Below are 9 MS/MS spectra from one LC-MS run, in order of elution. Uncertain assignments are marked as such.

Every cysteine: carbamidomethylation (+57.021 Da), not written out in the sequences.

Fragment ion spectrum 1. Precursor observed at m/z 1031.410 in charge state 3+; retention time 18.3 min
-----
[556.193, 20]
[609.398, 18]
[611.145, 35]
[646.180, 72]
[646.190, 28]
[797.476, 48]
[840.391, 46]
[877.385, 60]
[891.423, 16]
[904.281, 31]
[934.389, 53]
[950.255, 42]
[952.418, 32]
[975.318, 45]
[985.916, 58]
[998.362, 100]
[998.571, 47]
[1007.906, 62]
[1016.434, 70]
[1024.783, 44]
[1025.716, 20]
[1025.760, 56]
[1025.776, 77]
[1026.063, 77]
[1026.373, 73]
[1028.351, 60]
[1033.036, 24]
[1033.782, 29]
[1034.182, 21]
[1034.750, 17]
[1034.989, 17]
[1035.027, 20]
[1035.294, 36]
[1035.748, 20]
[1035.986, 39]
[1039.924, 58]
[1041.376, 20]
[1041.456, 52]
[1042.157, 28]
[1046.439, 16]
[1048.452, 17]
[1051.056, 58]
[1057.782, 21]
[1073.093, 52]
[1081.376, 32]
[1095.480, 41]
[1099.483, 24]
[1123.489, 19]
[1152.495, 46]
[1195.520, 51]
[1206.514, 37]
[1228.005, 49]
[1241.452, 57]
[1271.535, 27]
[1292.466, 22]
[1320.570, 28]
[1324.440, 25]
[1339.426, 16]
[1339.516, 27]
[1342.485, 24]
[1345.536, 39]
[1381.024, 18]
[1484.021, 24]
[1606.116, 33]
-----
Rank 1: SGGNSY[+79.9663]GSGGASYNPGSHGGYGGGSGGGSSYQGK
ID confidence: 90%
Fragment matches:
| m/z | ion |
|---|---|
| 1026.373 | b22²⁺ |
| 877.385 | y20²⁺ |
| 934.389 | y21²⁺ |
| 1041.456 | y12 |
| 1195.520 | y27²⁺ |
| 840.391 | y9 |
| 975.318 | b11 |
| 1345.536 | y29²⁺ |
| 904.281 | b10 |
| 646.190 | b6 |
| 1025.716 | precursor-NH3³⁺ |
| 1123.489 | y25²⁺ |
| 1381.024 | b31²⁺ |

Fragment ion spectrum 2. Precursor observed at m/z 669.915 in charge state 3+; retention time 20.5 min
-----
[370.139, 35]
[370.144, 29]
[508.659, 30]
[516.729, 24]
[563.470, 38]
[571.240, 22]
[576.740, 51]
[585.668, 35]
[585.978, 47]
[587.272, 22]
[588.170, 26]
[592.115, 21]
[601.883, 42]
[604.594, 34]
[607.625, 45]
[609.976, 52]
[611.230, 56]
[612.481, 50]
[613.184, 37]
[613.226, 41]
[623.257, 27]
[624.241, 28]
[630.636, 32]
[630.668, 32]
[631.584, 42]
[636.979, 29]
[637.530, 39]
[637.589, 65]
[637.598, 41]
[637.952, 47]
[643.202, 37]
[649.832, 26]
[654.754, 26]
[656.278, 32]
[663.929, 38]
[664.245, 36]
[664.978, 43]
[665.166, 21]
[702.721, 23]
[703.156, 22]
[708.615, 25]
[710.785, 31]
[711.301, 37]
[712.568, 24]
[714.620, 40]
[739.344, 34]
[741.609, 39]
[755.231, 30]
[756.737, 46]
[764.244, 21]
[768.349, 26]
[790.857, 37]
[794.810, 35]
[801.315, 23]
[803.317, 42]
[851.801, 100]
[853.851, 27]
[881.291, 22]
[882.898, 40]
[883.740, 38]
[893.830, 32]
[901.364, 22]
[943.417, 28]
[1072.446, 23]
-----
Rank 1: GFTDS[+79.9663]PHY[+79.9663]SDHLNDSR
ID confidence: 80%
Fragment matches:
| m/z | ion |
|---|---|
| 851.801 | y13²⁺ |
| 601.883 | y14³⁺ |
| 664.245 | precursor-NH3³⁺ |
| 710.785 | y11²⁺ |
| 943.417 | y8 |
| 588.170 | b5 |
| 702.721 | b11²⁺ |
| 587.272 | y5-NH3 |

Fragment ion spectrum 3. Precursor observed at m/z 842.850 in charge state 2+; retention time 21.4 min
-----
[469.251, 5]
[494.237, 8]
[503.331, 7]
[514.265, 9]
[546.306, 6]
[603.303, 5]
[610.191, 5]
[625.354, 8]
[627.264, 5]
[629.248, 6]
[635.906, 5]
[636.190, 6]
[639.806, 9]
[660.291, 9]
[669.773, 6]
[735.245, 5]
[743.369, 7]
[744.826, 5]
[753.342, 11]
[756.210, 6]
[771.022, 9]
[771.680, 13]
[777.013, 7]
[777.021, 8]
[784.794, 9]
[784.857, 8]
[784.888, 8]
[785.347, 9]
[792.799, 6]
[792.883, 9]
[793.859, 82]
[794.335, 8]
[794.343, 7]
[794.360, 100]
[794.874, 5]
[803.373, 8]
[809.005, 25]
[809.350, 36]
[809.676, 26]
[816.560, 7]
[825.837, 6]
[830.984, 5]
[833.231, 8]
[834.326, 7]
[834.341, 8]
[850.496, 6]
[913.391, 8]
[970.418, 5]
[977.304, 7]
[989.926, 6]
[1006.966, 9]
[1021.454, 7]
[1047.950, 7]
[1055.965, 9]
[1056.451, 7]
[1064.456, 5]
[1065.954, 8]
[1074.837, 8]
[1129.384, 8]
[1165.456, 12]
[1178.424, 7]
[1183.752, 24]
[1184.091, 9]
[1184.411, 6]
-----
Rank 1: RFS[+79.9663]GTAVY[+79.9663]ENPQR
ID confidence: 35%
Close rivals: RFSGT[+79.9663]AVY[+79.9663]ENPQR (confidence 25%)
Positional isomers that this scan does not fully resolve.
Fragment matches for the first candidate:
| m/z | ion |
|---|---|
| 794.360 | precursor-H3PO4²⁺ 13C |
| 793.859 | precursor-H3PO4²⁺ |
| 514.265 | y4 |
| 834.341 | precursor-NH3²⁺ |
| 1056.451 | y8 |
| 629.248 | b5 |

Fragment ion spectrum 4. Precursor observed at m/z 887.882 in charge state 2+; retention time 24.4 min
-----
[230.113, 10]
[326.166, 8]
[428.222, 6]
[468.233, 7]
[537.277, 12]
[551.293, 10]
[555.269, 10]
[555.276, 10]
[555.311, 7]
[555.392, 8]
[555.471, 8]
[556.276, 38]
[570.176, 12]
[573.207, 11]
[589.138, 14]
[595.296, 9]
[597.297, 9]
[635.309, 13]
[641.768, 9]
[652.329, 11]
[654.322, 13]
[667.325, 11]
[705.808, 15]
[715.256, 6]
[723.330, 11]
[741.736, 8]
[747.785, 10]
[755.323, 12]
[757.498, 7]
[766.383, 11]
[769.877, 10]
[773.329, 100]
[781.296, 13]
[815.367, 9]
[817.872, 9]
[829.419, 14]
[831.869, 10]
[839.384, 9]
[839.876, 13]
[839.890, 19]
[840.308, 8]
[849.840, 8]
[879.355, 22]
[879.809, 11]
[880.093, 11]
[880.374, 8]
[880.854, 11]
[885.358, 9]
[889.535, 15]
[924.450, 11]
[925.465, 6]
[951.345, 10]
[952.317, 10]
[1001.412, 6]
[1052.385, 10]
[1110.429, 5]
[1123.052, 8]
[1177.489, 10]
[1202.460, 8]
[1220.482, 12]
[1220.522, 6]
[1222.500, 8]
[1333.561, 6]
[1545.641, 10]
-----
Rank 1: TQPDLPATTY[+79.9663]DSETR
ID confidence: 99%
Fragment matches:
| m/z | ion |
|---|---|
| 773.329 | y13²⁺ |
| 635.309 | b6-NH3 |
| 1220.482 | y10 |
| 652.329 | b6 |
| 555.276 | b5 |
| 230.113 | b2 |
| 1545.641 | y13 |
| 951.345 | y7 |
| 1052.385 | y8 |
| 1202.460 | y10-H2O |
| 925.465 | b9 |
| 1333.561 | y11 |

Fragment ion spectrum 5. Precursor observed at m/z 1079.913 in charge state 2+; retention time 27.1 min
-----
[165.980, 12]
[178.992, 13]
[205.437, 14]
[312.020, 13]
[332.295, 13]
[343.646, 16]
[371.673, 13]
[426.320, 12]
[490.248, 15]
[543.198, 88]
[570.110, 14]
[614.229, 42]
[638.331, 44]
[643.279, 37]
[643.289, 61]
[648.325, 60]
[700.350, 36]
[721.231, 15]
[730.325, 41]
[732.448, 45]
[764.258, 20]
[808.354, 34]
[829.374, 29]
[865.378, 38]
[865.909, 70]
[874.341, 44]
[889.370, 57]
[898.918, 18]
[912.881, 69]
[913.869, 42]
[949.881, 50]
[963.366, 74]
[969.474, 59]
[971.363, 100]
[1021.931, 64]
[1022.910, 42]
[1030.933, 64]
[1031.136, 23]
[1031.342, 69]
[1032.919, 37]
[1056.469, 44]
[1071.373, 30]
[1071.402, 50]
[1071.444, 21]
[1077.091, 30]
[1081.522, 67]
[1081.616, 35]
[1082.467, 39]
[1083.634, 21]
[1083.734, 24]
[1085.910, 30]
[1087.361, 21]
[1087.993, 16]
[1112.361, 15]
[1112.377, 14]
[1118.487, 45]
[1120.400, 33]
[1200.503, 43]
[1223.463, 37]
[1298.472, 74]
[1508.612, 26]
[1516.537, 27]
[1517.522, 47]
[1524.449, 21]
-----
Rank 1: SMNPNVSMVSS[+79.9663]ASSS[+79.9663]PSSSR
ID confidence: 15%
Close rivals: SMNPNVSMVSS[+79.9663]ASSSPSSS[+79.9663]R (confidence 10%); SMNPNVSMVSS[+79.9663]ASSSPS[+79.9663]SSR (confidence 10%); SMNPNVSMVSS[+79.9663]ASSSPSS[+79.9663]SR (confidence 5%)
Positional isomers that this scan does not fully resolve.
Fragment matches for the first candidate:
| m/z | ion |
|---|---|
| 1298.472 | y12 |
| 1030.933 | precursor-H3PO4²⁺ |
| 643.289 | b6 |
| 1071.402 | precursor-NH3²⁺ |
| 874.341 | y8 |
| 1200.503 | y12-H3PO4 |
| 913.869 | y17²⁺ |
| 730.325 | b7 |
| 1516.537 | y14 |
| 1112.361 | y10 |

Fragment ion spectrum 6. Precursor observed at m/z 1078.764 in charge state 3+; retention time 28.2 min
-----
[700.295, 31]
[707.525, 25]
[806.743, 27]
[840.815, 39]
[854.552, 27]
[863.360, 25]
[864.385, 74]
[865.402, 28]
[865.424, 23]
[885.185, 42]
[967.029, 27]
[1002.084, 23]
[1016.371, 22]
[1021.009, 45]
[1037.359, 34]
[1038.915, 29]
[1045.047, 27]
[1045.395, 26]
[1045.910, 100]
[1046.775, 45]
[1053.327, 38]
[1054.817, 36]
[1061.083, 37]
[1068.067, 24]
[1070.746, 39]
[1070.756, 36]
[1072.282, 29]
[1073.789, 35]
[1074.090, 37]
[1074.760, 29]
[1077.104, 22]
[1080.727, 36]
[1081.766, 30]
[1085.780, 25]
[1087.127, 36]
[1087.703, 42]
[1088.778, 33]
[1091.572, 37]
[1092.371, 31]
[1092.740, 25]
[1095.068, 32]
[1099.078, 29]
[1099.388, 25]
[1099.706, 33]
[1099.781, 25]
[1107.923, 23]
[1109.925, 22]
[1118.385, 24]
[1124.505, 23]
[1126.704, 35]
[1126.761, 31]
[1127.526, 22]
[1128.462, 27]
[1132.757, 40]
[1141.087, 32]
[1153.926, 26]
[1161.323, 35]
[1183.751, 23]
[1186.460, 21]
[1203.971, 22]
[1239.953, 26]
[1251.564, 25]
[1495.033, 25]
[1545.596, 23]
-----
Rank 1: QEAQNEQTSEPSNMDGNS[+79.9663]GDADCFQPAVK
ID confidence: 55%
Close rivals: GPCWCVDRMGKSLPGSPDGNGSSS[+79.9663]CPTGSSG (confidence 5%)
The evidence is split between these peptides.
Fragment matches for the first candidate:
| m/z | ion |
|---|---|
| 700.295 | b6 |
| 1128.462 | b10-NH3 |
| 1045.395 | y19²⁺ |
| 1545.596 | y14 |
| 1203.971 | y22²⁺ |
| 1109.925 | y20²⁺ |

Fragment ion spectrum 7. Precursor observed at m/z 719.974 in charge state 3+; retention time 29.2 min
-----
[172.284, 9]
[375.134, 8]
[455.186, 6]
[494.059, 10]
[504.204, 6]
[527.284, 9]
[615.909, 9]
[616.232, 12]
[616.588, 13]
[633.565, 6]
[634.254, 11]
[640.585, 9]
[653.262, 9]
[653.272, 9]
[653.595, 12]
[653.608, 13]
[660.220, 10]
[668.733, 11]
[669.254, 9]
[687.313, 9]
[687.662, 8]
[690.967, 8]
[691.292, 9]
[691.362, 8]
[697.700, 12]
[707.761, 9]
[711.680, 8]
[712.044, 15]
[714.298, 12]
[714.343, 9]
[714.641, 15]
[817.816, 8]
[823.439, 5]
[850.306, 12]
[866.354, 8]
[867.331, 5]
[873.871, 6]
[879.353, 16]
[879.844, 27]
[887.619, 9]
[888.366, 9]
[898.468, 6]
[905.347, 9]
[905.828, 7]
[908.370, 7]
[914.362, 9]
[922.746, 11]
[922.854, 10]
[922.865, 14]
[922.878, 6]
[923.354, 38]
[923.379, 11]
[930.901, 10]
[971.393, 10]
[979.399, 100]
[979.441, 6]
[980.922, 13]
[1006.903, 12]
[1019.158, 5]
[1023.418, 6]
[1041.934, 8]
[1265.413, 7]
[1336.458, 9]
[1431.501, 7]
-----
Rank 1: SLLSGNHIAY[+79.9663]DY[+79.9663]HPPADK
ID confidence: 90%
Fragment matches:
| m/z | ion |
|---|---|
| 979.399 | y16²⁺ |
| 879.353 | y14²⁺ |
| 653.595 | y16³⁺ 13C |
| 714.298 | precursor-NH3³⁺ |
| 668.733 | y10²⁺ |
| 660.220 | y10-NH3²⁺ |
| 922.854 | y15²⁺ |
| 1336.458 | y10 |
| 527.284 | y5 |
| 687.313 | precursor-H3PO4³⁺ |
| 653.262 | y16³⁺ |
| 691.362 | b7-H2O |
| 1265.413 | y9 |

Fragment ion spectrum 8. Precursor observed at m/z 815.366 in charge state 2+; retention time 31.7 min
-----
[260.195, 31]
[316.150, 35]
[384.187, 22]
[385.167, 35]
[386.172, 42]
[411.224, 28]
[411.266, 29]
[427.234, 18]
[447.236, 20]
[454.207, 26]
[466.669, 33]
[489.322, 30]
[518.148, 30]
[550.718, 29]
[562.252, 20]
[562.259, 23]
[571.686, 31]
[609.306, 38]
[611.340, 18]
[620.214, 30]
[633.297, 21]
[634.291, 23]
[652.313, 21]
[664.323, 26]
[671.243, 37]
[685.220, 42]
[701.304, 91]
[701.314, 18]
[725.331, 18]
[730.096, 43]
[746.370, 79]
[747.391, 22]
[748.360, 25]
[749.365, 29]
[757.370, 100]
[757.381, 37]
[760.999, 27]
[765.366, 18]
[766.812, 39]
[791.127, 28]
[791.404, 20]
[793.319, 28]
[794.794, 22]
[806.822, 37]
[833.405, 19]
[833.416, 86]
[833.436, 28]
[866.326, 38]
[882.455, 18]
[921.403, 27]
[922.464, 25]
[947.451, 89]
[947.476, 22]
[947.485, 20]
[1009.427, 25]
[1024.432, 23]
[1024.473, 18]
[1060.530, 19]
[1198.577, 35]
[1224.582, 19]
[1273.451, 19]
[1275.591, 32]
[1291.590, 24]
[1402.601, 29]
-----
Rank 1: DISS[+79.9663]SLNSLADSNAR
ID confidence: 50%
Close rivals: DISSS[+79.9663]LNSLADSNAR (confidence 40%)
Positional isomers that this scan does not fully resolve.
Fragment matches for the first candidate:
| m/z | ion |
|---|---|
| 701.304 | y13²⁺ |
| 947.451 | y9 |
| 833.416 | y8 |
| 746.370 | y7 |
| 866.326 | b8-H2O |
| 385.167 | b4-H3PO4 |
| 316.150 | b3 |
| 562.259 | y5 |
| 633.297 | y6 |
| 652.313 | y13-H3PO4²⁺ |
| 447.236 | y4 |
| 1060.530 | y10 |

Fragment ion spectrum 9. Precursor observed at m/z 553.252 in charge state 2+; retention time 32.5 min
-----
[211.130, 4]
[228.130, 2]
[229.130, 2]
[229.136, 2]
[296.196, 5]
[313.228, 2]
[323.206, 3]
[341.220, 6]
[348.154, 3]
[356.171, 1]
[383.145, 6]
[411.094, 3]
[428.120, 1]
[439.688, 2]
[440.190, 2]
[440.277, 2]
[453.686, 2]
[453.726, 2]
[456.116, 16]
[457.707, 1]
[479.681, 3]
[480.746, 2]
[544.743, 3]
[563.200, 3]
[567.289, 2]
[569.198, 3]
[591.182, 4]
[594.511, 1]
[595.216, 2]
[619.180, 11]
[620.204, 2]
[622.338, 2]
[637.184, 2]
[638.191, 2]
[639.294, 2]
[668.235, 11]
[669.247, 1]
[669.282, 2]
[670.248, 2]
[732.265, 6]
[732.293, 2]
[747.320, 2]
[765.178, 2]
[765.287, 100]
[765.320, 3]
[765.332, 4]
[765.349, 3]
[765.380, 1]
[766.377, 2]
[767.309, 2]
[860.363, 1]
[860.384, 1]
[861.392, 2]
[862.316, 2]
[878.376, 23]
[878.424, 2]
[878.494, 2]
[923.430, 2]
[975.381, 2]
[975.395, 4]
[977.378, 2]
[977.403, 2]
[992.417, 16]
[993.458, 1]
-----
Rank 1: LNLPDY[+79.9663]YK
ID confidence: 60%
Close rivals: LNLPDYY[+79.9663]K (confidence 35%)
Positional isomers that this scan does not fully resolve.
Fragment matches for the first candidate:
| m/z | ion |
|---|---|
| 765.287 | y5 |
| 878.376 | y6 |
| 992.417 | y7 |
| 456.116 | internal PDY[+79.9663] |
| 619.180 | internal PDY[+79.9663]Y |
| 668.235 | y4 |
| 383.145 | y5²⁺ |
| 341.220 | b3 |
| 544.743 | precursor-NH3²⁺ |
| 323.206 | b3-H2O |
| 975.381 | y7-NH3 |
| 313.228 | a3 |
| 440.190 | y6²⁺ 13C |
| 439.688 | y6²⁺ |
| 860.363 | y6-H2O |

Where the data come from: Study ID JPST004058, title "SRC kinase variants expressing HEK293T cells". The material is from Homo sapiens. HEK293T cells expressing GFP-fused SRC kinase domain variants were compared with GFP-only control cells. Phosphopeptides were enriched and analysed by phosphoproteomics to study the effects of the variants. Recorded for this sample: strain: HEK293T; material: cell lysate; extract: TiO2 phosphopeptide enrichment. Proteins were cut into peptides with trypsin.